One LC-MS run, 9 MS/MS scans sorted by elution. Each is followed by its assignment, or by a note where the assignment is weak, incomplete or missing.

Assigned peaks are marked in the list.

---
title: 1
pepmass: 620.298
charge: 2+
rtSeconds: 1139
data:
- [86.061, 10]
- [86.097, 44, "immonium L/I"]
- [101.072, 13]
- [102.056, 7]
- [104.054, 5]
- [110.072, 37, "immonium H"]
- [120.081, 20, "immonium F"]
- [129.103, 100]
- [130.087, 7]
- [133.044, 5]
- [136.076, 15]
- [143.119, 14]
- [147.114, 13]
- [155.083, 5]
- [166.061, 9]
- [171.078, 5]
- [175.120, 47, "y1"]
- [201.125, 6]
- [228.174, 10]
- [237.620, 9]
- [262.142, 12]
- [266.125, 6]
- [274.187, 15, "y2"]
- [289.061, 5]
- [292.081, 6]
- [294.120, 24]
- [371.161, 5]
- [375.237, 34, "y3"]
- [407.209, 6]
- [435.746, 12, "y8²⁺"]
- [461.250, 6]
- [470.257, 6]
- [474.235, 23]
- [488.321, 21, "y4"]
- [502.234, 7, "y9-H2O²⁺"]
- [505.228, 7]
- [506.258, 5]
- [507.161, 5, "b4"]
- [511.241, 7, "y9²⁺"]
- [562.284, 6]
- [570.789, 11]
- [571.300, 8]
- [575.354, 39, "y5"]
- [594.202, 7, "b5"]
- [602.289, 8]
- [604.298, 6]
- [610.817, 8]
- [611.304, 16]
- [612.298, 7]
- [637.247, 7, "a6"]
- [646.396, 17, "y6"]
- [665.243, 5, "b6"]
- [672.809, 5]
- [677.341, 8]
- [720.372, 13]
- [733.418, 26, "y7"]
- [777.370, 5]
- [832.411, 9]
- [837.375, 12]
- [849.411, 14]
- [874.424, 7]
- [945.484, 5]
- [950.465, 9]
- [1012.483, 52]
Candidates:
#1 FAC[Trioxidation]HSASLTVR - 90%
Modifications: trioxidation on C3
Molecular formula: C51H82N16O18S
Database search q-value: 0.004
Protein's organism: Homo sapiens
Neutral mass: 1238.581 Da

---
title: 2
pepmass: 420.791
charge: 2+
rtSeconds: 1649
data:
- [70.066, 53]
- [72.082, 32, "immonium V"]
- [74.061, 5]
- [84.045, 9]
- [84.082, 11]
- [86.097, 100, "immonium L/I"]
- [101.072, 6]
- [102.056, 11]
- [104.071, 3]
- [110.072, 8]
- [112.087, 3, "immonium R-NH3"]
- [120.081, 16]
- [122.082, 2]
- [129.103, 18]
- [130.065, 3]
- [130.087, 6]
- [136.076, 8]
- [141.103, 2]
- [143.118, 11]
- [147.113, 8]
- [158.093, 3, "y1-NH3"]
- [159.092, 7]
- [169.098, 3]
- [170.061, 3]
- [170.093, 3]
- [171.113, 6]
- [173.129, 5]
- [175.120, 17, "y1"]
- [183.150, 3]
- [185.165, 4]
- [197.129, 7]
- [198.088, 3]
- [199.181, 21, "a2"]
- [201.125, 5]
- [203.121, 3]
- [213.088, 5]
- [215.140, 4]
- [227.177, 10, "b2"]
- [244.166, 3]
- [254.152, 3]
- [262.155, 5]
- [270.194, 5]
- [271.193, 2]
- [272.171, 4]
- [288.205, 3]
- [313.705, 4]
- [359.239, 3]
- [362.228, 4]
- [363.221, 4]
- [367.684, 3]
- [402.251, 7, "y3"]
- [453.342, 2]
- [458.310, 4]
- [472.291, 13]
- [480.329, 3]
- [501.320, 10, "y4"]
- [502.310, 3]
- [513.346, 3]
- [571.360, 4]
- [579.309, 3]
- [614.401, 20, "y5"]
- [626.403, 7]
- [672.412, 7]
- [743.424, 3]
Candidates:
#1 ILLVAK[Formyl]R - 90%
Modifications: formylation on K6
Molecular formula: C39H73N11O9
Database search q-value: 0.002
Protein's organism: Homo sapiens
Neutral mass: 839.567 Da

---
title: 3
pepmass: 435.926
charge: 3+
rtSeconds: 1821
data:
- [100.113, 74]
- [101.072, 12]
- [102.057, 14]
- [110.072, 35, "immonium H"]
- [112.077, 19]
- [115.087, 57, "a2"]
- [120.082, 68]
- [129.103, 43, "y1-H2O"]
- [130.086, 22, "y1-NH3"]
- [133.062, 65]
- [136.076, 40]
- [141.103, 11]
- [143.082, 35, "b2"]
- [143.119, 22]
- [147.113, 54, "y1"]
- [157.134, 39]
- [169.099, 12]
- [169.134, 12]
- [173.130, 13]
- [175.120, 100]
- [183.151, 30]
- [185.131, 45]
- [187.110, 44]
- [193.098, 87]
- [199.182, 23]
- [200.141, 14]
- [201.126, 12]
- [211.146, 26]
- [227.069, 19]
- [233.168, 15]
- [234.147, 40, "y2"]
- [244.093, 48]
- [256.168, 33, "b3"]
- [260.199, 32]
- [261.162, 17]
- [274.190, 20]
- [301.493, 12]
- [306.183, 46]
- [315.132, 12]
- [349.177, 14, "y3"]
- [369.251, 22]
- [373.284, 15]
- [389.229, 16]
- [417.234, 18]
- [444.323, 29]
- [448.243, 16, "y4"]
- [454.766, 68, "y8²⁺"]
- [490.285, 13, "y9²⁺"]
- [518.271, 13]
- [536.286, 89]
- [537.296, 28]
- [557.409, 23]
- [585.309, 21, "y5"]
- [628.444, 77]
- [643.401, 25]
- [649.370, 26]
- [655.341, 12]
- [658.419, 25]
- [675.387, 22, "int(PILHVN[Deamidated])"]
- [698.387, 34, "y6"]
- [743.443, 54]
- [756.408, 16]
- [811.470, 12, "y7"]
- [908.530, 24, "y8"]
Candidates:
#1 AAIAAPILHVN[Deamidated]SK - 99%
Modifications: deamidation on N11
Molecular formula: C59H100N16O17
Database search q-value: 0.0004
Protein's organism: Homo sapiens
Neutral mass: 1304.756 Da

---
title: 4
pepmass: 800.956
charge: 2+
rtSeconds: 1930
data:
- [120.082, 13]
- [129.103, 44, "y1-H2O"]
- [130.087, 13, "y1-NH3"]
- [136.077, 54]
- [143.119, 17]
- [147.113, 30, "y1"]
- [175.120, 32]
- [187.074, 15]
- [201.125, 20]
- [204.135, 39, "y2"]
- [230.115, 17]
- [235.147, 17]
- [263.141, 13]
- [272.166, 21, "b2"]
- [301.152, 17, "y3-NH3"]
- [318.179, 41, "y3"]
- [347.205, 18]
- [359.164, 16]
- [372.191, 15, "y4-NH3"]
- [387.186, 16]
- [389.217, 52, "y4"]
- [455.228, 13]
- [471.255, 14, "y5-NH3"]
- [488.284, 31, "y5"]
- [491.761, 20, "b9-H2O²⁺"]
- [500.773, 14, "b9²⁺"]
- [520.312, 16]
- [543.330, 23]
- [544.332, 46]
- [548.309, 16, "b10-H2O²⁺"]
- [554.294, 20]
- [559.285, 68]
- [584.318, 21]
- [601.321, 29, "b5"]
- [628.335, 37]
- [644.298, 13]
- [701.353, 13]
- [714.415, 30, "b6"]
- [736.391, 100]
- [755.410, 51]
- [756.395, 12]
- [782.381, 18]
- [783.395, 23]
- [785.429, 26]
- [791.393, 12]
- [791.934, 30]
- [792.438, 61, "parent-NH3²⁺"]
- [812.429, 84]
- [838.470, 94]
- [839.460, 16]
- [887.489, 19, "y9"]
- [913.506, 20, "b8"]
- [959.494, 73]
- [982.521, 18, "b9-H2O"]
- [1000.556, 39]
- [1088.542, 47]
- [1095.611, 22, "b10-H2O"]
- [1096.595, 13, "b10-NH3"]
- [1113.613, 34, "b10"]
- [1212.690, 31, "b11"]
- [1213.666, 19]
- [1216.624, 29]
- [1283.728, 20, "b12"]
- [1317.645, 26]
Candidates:
#1 K[Methyl]ELSEIAQSIVANGK - 65%
#2 KE[Methyl]LSEIAQSIVANGK - 20%
#3 KELSE[Methyl]IAQSIVANGK - 5%
The fragments leave the site open.
Protein's organism: Homo sapiens
Neutral mass: 1599.897 Da

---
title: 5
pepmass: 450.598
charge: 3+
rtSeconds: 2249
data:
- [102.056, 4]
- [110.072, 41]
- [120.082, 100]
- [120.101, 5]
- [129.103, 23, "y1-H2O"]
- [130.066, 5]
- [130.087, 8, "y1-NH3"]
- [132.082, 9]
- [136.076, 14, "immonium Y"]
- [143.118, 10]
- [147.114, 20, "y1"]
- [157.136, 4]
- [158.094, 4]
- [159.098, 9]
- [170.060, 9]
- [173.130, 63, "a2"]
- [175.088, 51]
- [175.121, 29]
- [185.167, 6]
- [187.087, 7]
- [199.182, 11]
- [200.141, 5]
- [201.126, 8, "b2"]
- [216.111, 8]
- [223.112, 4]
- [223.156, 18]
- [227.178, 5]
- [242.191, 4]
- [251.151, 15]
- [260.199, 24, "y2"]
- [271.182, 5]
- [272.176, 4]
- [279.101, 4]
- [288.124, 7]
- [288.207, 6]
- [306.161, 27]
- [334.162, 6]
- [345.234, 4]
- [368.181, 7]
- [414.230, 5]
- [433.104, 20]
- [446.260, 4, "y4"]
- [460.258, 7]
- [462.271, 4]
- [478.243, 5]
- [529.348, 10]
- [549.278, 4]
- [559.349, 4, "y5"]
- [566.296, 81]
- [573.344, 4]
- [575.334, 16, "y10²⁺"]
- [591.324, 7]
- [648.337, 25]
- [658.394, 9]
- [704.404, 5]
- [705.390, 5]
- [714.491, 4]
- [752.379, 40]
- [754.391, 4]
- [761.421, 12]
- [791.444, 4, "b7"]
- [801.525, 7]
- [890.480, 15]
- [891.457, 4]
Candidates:
#1 SLYGK[Methyl]DLIADLK - 30%
#2 SLYGKD[Methyl]LIADLK - 5%
The fragments leave the site open.
Neutral mass: 1348.772 Da

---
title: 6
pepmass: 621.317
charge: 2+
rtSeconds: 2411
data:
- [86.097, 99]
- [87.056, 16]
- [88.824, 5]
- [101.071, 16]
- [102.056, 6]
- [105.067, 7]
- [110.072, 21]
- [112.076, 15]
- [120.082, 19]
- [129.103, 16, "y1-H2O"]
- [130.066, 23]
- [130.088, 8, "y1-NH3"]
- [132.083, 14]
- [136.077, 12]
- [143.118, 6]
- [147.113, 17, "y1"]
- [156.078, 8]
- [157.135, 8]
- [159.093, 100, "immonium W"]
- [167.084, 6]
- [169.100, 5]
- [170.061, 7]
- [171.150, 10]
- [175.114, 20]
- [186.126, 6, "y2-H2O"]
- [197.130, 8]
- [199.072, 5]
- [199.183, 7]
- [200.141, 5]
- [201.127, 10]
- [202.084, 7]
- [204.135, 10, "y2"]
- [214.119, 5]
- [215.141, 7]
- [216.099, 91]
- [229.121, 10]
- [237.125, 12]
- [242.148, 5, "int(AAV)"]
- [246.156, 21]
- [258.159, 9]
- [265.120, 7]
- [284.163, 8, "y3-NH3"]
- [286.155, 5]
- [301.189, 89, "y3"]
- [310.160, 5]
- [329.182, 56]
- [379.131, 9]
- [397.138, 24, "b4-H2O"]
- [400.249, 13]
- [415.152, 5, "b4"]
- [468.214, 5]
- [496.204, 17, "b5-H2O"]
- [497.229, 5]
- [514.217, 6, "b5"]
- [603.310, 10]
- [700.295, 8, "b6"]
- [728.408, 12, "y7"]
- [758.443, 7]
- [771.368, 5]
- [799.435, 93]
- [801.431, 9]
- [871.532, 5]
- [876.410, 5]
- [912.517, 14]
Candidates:
#1 [Formyl]-DSPSVWAAVPGK - 85%
Modifications: formylation on the N-terminus
Molecular formula: C56H84N14O18
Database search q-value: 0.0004
Protein's organism: Homo sapiens
Neutral mass: 1240.619 Da

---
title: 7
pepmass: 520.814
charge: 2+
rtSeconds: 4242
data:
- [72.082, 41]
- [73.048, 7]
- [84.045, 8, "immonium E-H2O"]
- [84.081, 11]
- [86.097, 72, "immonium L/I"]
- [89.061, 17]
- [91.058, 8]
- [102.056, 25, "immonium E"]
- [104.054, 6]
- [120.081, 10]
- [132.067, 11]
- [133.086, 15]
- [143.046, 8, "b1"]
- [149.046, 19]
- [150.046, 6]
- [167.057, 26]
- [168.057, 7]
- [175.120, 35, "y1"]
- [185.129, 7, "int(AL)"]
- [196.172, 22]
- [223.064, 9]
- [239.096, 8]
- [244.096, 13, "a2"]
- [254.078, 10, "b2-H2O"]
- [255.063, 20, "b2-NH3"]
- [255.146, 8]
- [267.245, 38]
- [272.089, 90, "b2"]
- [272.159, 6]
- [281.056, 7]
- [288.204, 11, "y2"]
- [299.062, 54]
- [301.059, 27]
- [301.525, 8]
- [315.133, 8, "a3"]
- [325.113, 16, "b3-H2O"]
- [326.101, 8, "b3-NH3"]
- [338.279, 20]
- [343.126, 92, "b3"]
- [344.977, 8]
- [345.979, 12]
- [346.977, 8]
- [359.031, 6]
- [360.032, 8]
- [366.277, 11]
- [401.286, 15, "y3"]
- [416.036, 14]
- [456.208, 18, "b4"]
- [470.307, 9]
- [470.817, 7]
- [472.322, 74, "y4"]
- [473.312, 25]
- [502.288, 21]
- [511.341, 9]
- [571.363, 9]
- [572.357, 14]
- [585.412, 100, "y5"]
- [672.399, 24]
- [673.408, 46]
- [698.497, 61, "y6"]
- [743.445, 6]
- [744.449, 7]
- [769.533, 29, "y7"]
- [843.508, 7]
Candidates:
#1 [Formyl]-NEALIALLR - 70%
Neutral mass: 1039.613 Da

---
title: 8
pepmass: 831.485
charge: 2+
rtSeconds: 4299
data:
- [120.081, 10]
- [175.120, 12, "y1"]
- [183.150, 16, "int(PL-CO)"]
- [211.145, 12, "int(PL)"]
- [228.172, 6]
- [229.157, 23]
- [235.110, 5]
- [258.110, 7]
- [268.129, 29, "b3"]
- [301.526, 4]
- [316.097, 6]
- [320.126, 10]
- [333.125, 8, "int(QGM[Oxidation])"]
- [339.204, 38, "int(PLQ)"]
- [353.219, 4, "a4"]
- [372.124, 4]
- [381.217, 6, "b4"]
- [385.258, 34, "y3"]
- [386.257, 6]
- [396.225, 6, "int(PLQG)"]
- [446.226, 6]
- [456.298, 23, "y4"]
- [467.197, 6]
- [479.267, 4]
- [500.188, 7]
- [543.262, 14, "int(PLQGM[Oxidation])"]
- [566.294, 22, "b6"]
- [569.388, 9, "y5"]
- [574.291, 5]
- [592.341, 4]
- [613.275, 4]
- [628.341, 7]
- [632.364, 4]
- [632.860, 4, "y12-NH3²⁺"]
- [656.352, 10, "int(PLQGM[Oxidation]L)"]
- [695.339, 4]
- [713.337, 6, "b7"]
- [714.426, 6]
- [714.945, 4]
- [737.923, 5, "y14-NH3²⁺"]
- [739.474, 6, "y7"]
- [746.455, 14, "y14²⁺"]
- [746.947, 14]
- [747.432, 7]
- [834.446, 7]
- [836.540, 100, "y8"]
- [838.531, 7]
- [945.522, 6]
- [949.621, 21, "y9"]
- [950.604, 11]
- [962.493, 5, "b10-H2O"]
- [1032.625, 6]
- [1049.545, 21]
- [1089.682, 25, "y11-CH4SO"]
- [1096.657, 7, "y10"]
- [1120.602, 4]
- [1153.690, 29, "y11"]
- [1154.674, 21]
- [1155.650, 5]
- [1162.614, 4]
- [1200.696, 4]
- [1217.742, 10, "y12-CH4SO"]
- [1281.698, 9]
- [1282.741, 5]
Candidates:
#1 [Formyl]-AAPLQGM[Oxidation]LPGLLAPLR - 85%
Modifications: formylation on the N-terminus and oxidation on M7
Molecular formula: C75H128N20O20S
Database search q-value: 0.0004
Protein's organism: Homo sapiens
Neutral mass: 1660.955 Da

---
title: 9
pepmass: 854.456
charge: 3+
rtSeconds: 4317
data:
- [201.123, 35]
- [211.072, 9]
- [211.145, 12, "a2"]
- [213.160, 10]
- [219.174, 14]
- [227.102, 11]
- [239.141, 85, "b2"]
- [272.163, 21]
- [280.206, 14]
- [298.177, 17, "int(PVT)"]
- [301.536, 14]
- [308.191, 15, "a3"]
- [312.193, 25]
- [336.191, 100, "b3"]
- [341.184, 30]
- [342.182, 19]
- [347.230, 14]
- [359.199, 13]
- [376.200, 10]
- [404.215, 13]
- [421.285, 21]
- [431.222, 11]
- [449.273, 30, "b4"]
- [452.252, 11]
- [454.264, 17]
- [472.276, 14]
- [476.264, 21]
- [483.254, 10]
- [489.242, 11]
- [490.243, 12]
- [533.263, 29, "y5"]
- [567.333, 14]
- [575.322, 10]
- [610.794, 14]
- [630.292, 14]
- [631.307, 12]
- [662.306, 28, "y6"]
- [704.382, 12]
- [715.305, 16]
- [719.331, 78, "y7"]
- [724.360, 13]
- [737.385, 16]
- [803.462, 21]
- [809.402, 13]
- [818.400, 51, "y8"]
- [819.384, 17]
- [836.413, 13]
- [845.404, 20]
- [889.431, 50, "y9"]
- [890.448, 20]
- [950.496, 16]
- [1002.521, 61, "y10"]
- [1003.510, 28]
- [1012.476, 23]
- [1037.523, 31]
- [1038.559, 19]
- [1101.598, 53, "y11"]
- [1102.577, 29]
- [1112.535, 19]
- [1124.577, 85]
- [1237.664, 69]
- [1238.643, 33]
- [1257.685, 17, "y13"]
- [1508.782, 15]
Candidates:
#1 [Formyl]-LPPLPVTP[Oxidation]GMEGAGVVIAVGEGVSDR - 30%
#2 [Formyl]-LPPLPVTPGM[Oxidation]EGAGVVIAVGEGVSDR - 5%
The fragments leave the site open.
Neutral mass: 2560.346 Da

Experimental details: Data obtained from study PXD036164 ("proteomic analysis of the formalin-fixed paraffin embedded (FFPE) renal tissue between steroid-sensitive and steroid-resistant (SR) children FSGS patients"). Sample origin: Homo sapiens. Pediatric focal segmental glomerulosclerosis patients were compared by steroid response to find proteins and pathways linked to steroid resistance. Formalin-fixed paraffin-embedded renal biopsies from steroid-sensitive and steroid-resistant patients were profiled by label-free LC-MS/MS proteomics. The sample: material: kidney biopsy, formalin-fixed paraffin-embedded; clinical group: focal segmental glomerulosclerosis (children). Proteolysis: trypsin. Precursors were fragmented using HCD; instrument: Q Exactive HF.